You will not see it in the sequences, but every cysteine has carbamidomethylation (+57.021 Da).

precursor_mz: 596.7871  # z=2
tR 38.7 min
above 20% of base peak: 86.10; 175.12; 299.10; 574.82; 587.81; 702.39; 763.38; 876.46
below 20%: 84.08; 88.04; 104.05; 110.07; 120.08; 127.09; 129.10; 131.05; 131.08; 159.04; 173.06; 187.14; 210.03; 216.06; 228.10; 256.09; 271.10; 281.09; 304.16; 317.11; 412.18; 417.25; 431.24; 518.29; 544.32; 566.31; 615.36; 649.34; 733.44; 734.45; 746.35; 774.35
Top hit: [+43.0058]-DGTINMTIER 0.85
Elemental formula: C47H81N15O19S; Intensity explained: 48%
Fragment matches:
immonium L/I	86.10
immonium D	88.04
immonium M	104.05
a1	131.05
b1	159.04
y1	175.12
b2	216.06
b3-H2O	299.10
y2	304.16
b3	317.11
b4-H2O	412.18
y3	417.25
y4	518.29
y5	649.34
y6-NH3	746.35
y6	763.38
y7	876.46

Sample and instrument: The biological material was derived from Candidatus Nitrospira inopinata. Protein digestion was performed with trypsin. The fragmentation method was HCD, and the measurements were made on Q Exactive HF.